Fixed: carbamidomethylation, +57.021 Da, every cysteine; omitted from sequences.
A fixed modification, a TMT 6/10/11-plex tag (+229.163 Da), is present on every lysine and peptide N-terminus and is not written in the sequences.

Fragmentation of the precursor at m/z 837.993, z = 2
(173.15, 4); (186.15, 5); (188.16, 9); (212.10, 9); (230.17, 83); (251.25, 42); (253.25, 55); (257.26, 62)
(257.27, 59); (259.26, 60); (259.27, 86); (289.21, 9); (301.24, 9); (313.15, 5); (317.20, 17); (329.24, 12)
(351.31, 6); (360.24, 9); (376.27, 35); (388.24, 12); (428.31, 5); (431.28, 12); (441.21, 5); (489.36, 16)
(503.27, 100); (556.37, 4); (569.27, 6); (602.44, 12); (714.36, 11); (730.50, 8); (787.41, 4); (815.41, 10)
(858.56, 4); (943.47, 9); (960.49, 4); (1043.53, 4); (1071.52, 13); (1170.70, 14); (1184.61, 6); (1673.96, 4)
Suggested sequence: VVQTEAQSLNK, probability 85%
Mods: only the fixed ones
Chemical formula: C67[13C]8H129N17[15N]2O23
Theoretical neutral mass: 1673.9718 Da
Matched intensity: 18%
Cleavages seen: 4 of 10
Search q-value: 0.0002
From protein: Insulin-like growth factor 2 mRNA-binding protein 1 (MGAL_10B074132, A0A8B6DGX5)
Organism: Mytilus galloprovincialis
Residues the ladder does not order: T4-N10
Peak assignments: intact tag at 230.17; a1 at 301.24; b1 at 329.24; y1 at 376.27; b2 at 428.31; b3 at 556.37

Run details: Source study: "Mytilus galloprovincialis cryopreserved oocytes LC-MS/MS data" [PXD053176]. Sample organism: Mytilus galloprovincialis. Conditions of this sample: material: oocytes; multiplexed conditions: seawater control, DMSO 1.5 M, ethylene glycol 1.5 M, each cryoprotectant with flash freezing or monitored slow freezing; fraction: 5. For digestion, trypsin was used. The spectra were recorded on LTQ Orbitrap Elite.